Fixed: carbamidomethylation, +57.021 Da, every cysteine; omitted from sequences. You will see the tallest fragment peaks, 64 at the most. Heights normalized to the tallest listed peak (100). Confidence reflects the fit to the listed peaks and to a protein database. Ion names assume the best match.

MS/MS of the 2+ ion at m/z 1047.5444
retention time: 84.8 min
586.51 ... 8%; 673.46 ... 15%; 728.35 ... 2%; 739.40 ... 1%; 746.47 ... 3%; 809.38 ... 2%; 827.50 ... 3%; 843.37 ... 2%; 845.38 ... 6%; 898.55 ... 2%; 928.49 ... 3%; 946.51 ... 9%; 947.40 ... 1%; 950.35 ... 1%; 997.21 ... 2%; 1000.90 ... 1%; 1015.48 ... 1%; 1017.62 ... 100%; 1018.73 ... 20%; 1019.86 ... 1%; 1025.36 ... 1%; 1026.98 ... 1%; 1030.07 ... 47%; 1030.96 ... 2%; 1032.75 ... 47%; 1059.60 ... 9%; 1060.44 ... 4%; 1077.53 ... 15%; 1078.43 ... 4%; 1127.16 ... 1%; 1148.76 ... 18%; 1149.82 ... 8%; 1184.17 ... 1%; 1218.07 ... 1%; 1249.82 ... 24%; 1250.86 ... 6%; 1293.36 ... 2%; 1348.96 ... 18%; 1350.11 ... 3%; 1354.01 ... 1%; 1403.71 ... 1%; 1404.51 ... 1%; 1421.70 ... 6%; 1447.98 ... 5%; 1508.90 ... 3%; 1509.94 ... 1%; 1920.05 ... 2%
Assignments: [(1017.62, "y9"), (1148.76, "y10"), (1249.82, "y11"), (1348.96, "y12"), (1447.98, "y13"), (746.47, "b8"), (946.51, "b10"), (1077.53, "b11"), (728.35, "b8-H2O"), (827.50, "b9-H2O"), (928.49, "b10-H2O"), (1059.60, "b11-H2O"), (947.40, "b10 M+1"), (1018.73, "y9 M+1"), (1060.44, "b11-H2O M+1"), (1078.43, "b11 M+1"), (1149.82, "y10 M+1"), (1250.86, "y11 M+1"), (1350.11, "y12 M+1")]
Leading candidate: GVCASTAVVTMPLQSPVTNR[Label:13C(6)] 0.90
Molecular formula: C81[13C]6H150N26O29S2; Calculated mass: 2093.0705 Da; Error: +1.8 ppm; Bonds covered: 5 of 19; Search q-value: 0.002; Organism: Saccharomyces cerevisiae; Observed mass: 2093.074 Da; Order not shown by the fragments: G1-A7, P12-R20

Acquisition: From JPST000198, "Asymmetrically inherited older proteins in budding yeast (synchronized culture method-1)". The analysed material came from Saccharomyces cerevisiae. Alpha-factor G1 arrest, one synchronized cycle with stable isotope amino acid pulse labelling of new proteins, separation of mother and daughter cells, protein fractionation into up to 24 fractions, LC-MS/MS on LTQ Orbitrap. Sample details: material: mother cells; treatment: alpha-factor synchronization; time: one cell cycle after G1 release; fraction: fraction 24. Peptides were generated by digestion with trypsin. The instrument in this experiment was LTQ Orbitrap. Fragment m/z values are accurate only to about 0.5.